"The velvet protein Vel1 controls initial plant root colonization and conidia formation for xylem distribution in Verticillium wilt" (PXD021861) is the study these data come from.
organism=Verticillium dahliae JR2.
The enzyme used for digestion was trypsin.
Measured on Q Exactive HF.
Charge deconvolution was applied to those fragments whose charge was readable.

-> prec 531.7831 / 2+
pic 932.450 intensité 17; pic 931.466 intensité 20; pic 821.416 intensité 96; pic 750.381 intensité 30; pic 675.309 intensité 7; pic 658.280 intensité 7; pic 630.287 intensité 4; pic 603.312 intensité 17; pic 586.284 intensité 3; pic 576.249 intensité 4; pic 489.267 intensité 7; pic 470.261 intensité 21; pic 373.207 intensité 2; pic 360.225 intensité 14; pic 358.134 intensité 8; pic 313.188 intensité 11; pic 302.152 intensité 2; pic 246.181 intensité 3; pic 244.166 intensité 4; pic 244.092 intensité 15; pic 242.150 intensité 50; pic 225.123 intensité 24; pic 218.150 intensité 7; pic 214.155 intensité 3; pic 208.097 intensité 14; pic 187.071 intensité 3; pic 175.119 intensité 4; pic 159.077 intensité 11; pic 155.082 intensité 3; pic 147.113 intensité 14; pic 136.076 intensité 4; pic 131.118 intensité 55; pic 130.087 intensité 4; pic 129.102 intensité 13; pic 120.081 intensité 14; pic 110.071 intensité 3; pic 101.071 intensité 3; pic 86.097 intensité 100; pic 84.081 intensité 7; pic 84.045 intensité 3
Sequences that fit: {"LQAFNENVK": "confident"}
Modified residues: none
Chemical formula: C47H75N13O15
Calculated monoisotopic mass: 1061.5506 Da
Mass error: +1.0 ppm
Bonds covered: 7 of 8
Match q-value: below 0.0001
Residues the ladder does not order: L1-Q2
Assigned peaks:
pic 932.450 intensité 17 [y8-NH3]; pic 931.466 intensité 20 [y8-H2O]; pic 821.416 intensité 96 [y7]; pic 750.381 intensité 30 [y6]; pic 675.309 intensité 7 [n/a]; pic 658.280 intensité 7 [n/a]; pic 630.287 intensité 4 [n/a]; pic 603.312 intensité 17 [y5]; pic 586.284 intensité 3 [y5-NH3]; pic 576.249 intensité 4 [n/a]; pic 489.267 intensité 7 [y4]; pic 470.261 intensité 21 [n/a]; pic 373.207 intensité 2 [n/a]; pic 360.225 intensité 14 [y3]; pic 358.134 intensité 8 [int NEN]; pic 313.188 intensité 11 [b3]; pic 302.152 intensité 2 [n/a]; pic 246.181 intensité 3 [y2]; pic 244.166 intensité 4 [n/a]; pic 244.092 intensité 15 [int NE]; pic 242.150 intensité 50 [b2]; pic 225.123 intensité 24 [b2-NH3]; pic 218.150 intensité 7 [n/a]; pic 214.155 intensité 3 [a2]; pic 208.097 intensité 14 [n/a]; pic 187.071 intensité 3 [n/a]; pic 175.119 intensité 4 [n/a]; pic 159.077 intensité 11 [n/a]; pic 155.082 intensité 3 [n/a]; pic 147.113 intensité 14 [y1]; pic 136.076 intensité 4 [n/a]; pic 131.118 intensité 55 [n/a]; pic 130.087 intensité 4 [y1-NH3]; pic 129.102 intensité 13 [y1-H2O]; pic 120.081 intensité 14 [Imm-F]; pic 110.071 intensité 3 [n/a]; pic 101.071 intensité 3 [Imm-Q]; pic 86.097 intensité 100 [Imm-L/I]; pic 84.081 intensité 7 [Imm-K-NH3]; pic 84.045 intensité 3 [Imm-E-H2O]